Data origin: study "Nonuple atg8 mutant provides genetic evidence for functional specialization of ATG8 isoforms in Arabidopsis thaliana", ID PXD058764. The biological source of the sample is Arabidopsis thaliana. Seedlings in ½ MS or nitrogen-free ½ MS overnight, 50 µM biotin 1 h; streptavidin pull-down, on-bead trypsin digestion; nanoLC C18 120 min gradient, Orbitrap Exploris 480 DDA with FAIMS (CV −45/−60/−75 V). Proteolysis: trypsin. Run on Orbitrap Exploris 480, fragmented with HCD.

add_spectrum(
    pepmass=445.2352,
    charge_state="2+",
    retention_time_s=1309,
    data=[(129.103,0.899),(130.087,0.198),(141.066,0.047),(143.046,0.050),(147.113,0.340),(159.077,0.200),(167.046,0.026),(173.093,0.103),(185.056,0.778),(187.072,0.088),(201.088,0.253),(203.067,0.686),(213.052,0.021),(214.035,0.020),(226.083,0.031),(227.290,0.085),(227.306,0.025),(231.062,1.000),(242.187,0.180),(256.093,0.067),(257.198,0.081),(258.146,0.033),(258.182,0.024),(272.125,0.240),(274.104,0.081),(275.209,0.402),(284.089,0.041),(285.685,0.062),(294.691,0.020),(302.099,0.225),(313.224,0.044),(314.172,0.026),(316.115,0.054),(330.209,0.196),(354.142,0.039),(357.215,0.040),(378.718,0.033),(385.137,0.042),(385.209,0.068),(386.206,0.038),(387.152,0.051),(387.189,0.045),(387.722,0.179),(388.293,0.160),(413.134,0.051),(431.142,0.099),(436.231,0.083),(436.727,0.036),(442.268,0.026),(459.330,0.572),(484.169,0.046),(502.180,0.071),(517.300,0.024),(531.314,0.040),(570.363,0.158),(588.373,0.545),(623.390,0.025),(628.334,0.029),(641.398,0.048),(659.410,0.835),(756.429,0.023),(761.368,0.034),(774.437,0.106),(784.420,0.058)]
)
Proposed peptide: DDAEAKIK
Probability correct: 0.60
Also possible: DDAEAIKK, probability 0.35
These differ by one swap of neighbours.
Precursor neutral mass: 888.456 Da
Interpreted peaks (top candidate): 129.103 is y(1)-H2O+, 130.087 is y(1)-NH3+, 147.113 is y(1)+, 159.077 is internal-DA-CO, 173.093 is internal-AE-CO, 187.072 is internal-DA, 201.088 is internal-AE, 203.067 is a(2)+, 213.052 is b(2)-H2O+, 231.062 is b(2)+, 242.187 is y(2)-H2O+, 272.125 is internal-AEA, 274.104 is a(3)+, 284.089 is b(3)-H2O+, 285.685 is y(5)-H2O++, 294.691 is y(5)++, 302.099 is b(3)+, 313.224 is internal-AKI, 316.115 is internal-DAE, 330.209 is y(6)++, 378.718 is y(7)-H2O++, 387.152 is internal-DAEA, 387.722 is y(7)++, 388.293 is y(3)+, 413.134 is b(4)-H2O+, 431.142 is b(4)+, 436.231 is prec-H2O++, 436.727 is prec-NH3++, 442.268 is internal-EAKI, 459.330 is y(4)+, 484.169 is b(5)-H2O+, 502.180 is b(5)+, 570.363 is y(5)-H2O+, 588.373 is y(5)+, 641.398 is y(6)-H2O+, 659.410 is y(6)+, 756.429 is y(7)-H2O+, 774.437 is y(7)+